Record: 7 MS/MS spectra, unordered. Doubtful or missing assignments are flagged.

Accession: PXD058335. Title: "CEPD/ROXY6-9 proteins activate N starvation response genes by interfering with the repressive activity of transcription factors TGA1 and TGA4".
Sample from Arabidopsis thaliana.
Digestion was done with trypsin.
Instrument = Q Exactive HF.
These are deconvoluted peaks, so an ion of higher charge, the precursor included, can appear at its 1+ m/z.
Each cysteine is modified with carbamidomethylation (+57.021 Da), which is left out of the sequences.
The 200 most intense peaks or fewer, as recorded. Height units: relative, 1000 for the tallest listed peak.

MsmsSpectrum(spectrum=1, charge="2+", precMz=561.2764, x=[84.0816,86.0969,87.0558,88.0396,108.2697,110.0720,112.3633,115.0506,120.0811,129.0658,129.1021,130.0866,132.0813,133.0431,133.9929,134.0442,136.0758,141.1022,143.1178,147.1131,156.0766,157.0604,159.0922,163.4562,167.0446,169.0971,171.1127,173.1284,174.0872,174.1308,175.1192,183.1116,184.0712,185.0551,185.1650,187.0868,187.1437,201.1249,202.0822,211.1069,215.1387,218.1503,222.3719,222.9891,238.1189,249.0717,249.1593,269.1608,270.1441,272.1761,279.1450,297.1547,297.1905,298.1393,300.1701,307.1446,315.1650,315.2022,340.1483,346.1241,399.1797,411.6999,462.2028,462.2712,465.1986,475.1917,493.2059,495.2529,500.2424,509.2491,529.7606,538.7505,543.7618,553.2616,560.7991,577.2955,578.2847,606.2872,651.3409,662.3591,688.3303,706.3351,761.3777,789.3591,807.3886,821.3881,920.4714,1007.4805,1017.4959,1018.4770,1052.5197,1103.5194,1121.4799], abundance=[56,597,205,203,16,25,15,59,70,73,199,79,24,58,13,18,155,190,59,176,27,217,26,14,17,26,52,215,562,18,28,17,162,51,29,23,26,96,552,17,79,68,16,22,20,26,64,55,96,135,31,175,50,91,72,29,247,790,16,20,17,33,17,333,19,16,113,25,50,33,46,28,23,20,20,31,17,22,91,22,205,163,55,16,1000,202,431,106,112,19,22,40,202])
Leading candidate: NSLTT[+27.9949]DFPAK
Match confidence: 90%
Also possible: -
Chemical formula: C49H76N12O18
Calculated mass: 1120.5401 Da
Error: -1.6 ppm
Matched intensity: 69%
Labelled peaks:
ion	m/z
y1	147.1131
y2	218.1503
y3	315.2022
y4	462.2712
y5	577.2955
y6	706.3351
y7	807.3886
y8	920.4714
b2	202.0822
b3	315.1650
y1-H2O	129.1021
y1-NH3	130.0866
y2-NH3	201.1249
y3-H2O	297.1905
y6-H2O	688.3303
y9-H2O^2	495.2529
b2-H2O	184.0712
b2-NH3	185.0551
b3-H2O	297.1547
b3-NH3	298.1393
a1	87.0558
a2	174.0872
int(PA-CO)	141.1022
int(PA)	169.0971
int(LT-CO)	187.1437
int(LT)	215.1387
int(TT[+27.9949]D)	346.1241
immonium K-NH3	84.0816
immonium L/I	86.0969
immonium D	88.0396
immonium F	120.0811

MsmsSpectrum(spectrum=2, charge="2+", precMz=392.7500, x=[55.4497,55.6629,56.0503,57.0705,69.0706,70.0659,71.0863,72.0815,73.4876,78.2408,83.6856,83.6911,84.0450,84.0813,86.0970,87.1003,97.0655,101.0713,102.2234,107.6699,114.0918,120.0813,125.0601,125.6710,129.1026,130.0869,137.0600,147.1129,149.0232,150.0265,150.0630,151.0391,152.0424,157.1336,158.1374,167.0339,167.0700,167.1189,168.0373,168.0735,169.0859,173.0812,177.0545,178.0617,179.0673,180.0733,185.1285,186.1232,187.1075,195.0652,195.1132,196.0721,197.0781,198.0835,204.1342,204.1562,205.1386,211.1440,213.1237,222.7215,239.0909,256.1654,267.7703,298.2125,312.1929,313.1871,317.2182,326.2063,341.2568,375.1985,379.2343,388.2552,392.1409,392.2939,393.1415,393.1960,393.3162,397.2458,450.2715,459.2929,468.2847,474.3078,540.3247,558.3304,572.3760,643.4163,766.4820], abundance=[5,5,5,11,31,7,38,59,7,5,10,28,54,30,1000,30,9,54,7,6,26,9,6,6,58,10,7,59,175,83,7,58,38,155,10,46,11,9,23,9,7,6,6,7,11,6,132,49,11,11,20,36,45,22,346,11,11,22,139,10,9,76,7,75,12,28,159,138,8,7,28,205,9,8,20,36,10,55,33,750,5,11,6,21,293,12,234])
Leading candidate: [+27.9949]-LAIAAIGK
Match confidence: 90%
Also possible: -
Chemical formula: C36H65N9O10
Calculated mass: 783.4854 Da
Error: +0.0 ppm
Matched intensity: 70%
Labelled peaks:
ion	m/z
y1	147.1129
y2	204.1342
y3	317.2182
y4	388.2552
y5	459.2929
y6	572.3760
y7	643.4163
b2	213.1237
b3	326.2063
b4	397.2458
b5	468.2847
y1-H2O	129.1026
y1-NH3	130.0869
y2-H2O	186.1232
y2-NH3	187.1075
b2-H2O	195.1132
b4-H2O	379.2343
b5-H2O	450.2715
a1	114.0918
a2	185.1285
a3	298.2125
int(AIA)	256.1654
int(AAIG)	313.1871
immonium K-NH3	84.0813
immonium L/I	86.0970
immonium L/I iso1	87.1003
y2 iso1	205.1386

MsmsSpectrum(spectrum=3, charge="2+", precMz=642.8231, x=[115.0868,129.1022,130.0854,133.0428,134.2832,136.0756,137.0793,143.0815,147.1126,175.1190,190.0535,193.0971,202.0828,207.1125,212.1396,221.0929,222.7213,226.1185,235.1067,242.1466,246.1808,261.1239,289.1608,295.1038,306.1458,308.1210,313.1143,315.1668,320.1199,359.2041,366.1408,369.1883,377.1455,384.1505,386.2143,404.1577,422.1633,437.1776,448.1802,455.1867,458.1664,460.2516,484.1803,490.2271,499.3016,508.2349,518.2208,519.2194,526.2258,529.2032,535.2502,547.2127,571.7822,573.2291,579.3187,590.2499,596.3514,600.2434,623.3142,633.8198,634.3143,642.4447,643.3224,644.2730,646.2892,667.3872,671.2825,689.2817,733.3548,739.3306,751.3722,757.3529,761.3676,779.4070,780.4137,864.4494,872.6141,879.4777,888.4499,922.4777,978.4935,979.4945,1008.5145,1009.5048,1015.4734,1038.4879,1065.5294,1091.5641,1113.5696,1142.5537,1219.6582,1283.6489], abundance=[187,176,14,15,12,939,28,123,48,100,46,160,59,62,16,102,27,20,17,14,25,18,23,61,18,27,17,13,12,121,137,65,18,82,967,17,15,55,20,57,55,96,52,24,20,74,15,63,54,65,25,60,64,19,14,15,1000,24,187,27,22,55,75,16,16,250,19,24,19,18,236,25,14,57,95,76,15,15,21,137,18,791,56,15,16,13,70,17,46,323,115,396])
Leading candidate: AAYGN[-17.0265]GTAPIPNR
Match confidence: 70%
Also possible: -
Labelled peaks:
ion	m/z
y1	175.1190
y2	289.1608
y3	386.2143
y4	499.3016
y5	596.3514
y6	667.3872
y9	922.4777
y10	979.4945
y11	1142.5537
y11^2	571.7822
b2	143.0815
b3	306.1458
b8	689.2817
y3-NH3	369.1883
y5-NH3	579.3187
b7-H2O	600.2434
b8-H2O	671.2825
a2	115.0868
parent-H2O^2	633.8198
int(YG-CO)	193.0971
int(AY-CO)	207.1125
int(YG)	221.0929
int(AY)	235.1067
int(GN[-17.0265]GT)	313.1143
immonium Y	136.0756
immonium Y iso1	137.0793

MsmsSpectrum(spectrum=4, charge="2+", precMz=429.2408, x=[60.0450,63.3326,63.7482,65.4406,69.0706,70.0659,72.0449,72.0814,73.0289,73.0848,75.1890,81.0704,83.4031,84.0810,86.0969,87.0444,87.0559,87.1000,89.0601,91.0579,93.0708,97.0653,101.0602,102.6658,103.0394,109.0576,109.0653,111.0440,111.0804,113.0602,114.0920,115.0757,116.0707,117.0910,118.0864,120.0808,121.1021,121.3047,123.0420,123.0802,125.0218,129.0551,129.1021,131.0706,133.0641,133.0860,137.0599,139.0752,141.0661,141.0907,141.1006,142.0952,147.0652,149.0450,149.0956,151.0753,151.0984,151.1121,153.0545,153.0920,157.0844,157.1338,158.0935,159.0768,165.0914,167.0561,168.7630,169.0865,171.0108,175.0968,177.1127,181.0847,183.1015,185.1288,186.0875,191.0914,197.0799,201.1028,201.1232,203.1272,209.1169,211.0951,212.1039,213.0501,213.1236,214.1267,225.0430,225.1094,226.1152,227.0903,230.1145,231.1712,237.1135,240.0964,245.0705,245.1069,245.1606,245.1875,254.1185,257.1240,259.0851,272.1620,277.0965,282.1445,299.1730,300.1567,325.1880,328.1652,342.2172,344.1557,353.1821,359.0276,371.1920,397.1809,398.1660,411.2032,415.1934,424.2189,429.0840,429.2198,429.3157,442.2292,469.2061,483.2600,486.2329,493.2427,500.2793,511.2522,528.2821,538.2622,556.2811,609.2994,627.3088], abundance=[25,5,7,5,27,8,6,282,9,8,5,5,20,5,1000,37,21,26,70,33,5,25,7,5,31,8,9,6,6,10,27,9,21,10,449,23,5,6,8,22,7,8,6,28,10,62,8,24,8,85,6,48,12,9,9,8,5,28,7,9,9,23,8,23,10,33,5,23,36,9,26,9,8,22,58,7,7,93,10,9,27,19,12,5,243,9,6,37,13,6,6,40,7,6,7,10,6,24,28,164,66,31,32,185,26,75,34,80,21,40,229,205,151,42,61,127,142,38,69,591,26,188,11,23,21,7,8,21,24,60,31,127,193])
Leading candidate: [+27.9949]-IASAANAIV
Match confidence: 80%
Also possible: IAS[+27.9949]AANAIV (10%)
Too few site-determining ions to place the modification firmly.
Labelled peaks for the first candidate:
ion	m/z
y1	118.0864
y2	231.1712
b2	213.1236
b3	300.1567
b4	371.1920
b5	442.2292
b6	556.2811
b7	627.3088
b3-H2O	282.1445
b4-H2O	353.1821
b5-H2O	424.2189
b6-H2O	538.2622
b7-H2O	609.2994
a1	114.0920
a2	185.1288
a3	272.1620
a6	528.2821
int(AS-H2O)	141.0661
int(AN-CO)	158.0935
int(AS)	159.0768
int(AN)	186.0875
int(ASA-H2O)	212.1039
int(ASA)	230.1145
int(AAN)	257.1240
int(NAI)	299.1730
int(SAAN)	344.1557
immonium S	60.0450
immonium V	72.0814
immonium L/I	86.0969
immonium N	87.0559
immonium V iso1	73.0848
immonium L/I iso1	87.1000
b2 iso1	214.1267

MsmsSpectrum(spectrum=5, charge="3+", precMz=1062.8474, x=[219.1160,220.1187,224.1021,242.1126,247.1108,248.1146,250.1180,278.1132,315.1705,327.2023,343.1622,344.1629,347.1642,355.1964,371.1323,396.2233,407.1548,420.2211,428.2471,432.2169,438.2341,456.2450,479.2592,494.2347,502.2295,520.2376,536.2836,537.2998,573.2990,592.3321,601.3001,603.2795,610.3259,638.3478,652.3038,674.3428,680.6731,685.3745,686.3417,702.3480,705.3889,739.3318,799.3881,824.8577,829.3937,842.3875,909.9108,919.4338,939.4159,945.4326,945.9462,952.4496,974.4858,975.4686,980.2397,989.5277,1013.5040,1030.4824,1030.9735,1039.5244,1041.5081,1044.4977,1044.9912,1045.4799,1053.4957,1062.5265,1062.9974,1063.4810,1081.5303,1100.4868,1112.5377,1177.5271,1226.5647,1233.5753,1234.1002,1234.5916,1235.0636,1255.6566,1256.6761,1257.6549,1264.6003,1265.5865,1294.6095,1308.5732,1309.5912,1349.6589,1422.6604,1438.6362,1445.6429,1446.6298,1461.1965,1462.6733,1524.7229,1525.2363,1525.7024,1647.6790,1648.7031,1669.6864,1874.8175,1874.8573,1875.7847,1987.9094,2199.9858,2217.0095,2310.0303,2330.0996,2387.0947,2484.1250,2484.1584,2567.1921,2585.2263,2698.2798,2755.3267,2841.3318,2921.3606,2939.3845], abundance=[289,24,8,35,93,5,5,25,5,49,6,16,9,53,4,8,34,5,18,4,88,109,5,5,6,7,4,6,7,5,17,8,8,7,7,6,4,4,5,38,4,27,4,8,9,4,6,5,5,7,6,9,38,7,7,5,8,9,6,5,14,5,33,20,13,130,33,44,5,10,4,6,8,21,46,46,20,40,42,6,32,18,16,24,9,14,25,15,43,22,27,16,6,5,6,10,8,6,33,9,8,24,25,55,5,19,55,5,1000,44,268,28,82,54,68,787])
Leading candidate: M[+15.9949]VPSGLTPGIQTLGGLSDHGGNQNVSSAFGDR as its M+1 isotope
Match confidence: 90%
Also possible: -
Chemical formula: C133H213N41O48S
Calculated mass: 3184.5207 Da
Matched intensity: 77%
Labelled peaks:
ion	m/z
y3	347.1642
y4	494.2347
y6	652.3038
y7	739.3318
y9	952.4496
y13	1308.5732
y14	1445.6429
y16	1647.6790
y19	1874.8175
y20	1987.9094
y21^2	1044.9912
y22	2217.0095
y23	2330.0996
y24	2387.0947
y25	2484.1584
y26	2585.2263
y27	2698.2798
y27^2	1349.6589
y28	2755.3267
y30	2939.3845
b2	247.1108
b3	344.1629
b6	601.3001
b7	702.3480
b8	799.3881
b22^2	1053.4957
y11-NH3	1177.5271
y12-H2O	1233.5753
y22-NH3	2199.9858
y22-NH3^2	1100.4868
y25-NH3^2	1234.1002
y26-H2O	2567.1921
y30-H2O	2921.3606
y30-H2O^2	1461.1965
b6-CH4SO	537.2998
b7-CH4SO	638.3478
b22-H2O^2	1044.4977
a2	219.1160
a6	573.2990
int(PSG-H2O)	224.1021
int(PSG)	242.1126
int(PSGL)	355.1964
int(PGIQ)	396.2233
int(PSGLT)	456.2450
a2 iso1	220.1187
b2 iso1	248.1146
y25-NH3^2 iso1	1234.5916

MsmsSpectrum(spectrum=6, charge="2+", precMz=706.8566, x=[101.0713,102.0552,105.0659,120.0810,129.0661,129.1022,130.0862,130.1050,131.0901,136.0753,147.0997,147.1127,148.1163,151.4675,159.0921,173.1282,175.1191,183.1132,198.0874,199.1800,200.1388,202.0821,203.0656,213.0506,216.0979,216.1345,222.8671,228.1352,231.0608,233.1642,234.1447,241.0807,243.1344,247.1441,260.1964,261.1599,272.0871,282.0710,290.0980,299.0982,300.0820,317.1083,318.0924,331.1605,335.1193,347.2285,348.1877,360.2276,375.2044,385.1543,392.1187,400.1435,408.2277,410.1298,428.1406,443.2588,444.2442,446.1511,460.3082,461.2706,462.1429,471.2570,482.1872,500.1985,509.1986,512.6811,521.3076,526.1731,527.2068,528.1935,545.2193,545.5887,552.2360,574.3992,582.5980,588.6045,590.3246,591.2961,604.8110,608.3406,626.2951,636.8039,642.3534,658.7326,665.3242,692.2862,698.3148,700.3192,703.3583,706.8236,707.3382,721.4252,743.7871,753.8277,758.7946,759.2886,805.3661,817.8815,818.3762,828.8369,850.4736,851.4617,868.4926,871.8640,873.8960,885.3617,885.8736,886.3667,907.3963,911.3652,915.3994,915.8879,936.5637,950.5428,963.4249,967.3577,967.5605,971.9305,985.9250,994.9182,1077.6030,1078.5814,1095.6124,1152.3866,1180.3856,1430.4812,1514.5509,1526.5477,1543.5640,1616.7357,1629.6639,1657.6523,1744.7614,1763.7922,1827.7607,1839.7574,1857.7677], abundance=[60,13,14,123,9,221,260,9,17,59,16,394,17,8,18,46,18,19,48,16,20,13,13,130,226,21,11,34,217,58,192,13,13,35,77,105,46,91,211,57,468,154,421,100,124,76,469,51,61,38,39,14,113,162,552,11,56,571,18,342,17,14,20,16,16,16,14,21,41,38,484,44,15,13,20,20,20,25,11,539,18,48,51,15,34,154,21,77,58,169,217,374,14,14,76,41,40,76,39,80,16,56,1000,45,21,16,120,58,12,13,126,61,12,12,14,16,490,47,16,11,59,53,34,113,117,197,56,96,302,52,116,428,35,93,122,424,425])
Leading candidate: [+27.9949]-SDSQVFLFLNSK
Match confidence: 85%
Also possible: -
Chemical formula: C64H97N15O21
Calculated mass: 1411.6983 Da
Error: +0.2 ppm
Matched intensity: 62%
Labelled peaks:
ion	m/z
y1	147.1127
y2	234.1447
y3	348.1877
y4	461.2706
y5	608.3406
y6	721.4252
y7	868.4926
y8	967.5605
y9	1095.6124
b2	231.0608
b3	318.0924
b4	446.1511
b5	545.2193
b6	692.2862
b7	805.3661
y1-H2O	129.1022
y1-NH3	130.0862
y2-H2O	216.1345
y3-NH3	331.1605
y4-H2O	443.2588
y4-NH3	444.2442
y5-H2O	590.3246
y7-H2O	850.4736
y7-NH3	851.4617
y9-H2O	1077.6030
y9-NH3	1078.5814
b2-H2O	213.0506
b3-H2O	300.0820
b4-H2O	428.1406
b5-H2O	527.2068
b5-NH3	528.1935
a2	203.0656
a3	290.0980
int(SQ-H2O)	198.0874
int(QV-CO)	200.1388
int(NS)	202.0821
int(SQ)	216.0979
int(QV)	228.1352
int(FL-CO)	233.1642
int(VF)	247.1441
int(FL)	261.1599
int(VFL)	360.2276
int(QVF)	375.2044
int(FLF)	408.2277
int(FLFL)	521.3076
immonium Q	101.0713
immonium F	120.0810
y1-H2O iso1	130.1050
y1-NH3 iso1	131.0901
y1 iso1	148.1163

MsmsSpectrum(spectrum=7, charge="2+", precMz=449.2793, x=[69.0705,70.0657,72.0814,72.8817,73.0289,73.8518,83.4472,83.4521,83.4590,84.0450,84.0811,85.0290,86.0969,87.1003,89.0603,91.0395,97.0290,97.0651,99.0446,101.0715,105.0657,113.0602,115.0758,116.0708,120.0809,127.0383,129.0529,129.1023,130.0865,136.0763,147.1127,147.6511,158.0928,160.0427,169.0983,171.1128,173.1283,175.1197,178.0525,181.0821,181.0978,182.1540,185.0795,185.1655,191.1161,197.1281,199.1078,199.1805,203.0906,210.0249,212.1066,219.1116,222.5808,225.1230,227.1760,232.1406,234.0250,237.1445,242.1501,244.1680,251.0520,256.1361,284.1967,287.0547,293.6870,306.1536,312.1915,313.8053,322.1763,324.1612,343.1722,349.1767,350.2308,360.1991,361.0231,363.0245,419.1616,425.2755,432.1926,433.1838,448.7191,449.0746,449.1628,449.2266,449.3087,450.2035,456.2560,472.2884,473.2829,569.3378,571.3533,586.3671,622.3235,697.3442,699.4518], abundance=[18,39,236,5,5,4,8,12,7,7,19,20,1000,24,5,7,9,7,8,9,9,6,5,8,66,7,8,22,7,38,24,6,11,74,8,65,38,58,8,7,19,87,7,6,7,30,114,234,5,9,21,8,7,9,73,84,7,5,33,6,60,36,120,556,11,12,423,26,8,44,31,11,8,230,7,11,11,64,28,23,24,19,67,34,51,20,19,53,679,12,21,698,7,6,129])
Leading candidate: [+27.9949]-AVILLQGR
Match confidence: 90%
Also possible: -
Chemical formula: C40H72N12O11
Calculated mass: 896.5444 Da
Error: -0.3 ppm
Matched intensity: 70%
Labelled peaks:
ion	m/z
y1	175.1197
y2	232.1406
y3	360.1991
y4	473.2829
y4^2	237.1445
y5	586.3671
y5^2	293.6870
y6	699.4518
y6^2	350.2308
b2	199.1078
b3	312.1915
b4	425.2755
y1-NH3	158.0928
y3-NH3	343.1722
y4-NH3	456.2560
y5-NH3	569.3378
b2-H2O	181.0978
a2	171.1128
a3	284.1967
int(IL-CO)	199.1805
int(IL)	227.1760
int(LQ)	242.1501
immonium V	72.0814
immonium Q-NH3	84.0450
immonium L/I	86.0969
immonium Q	101.0715
immonium L/I iso1	87.1003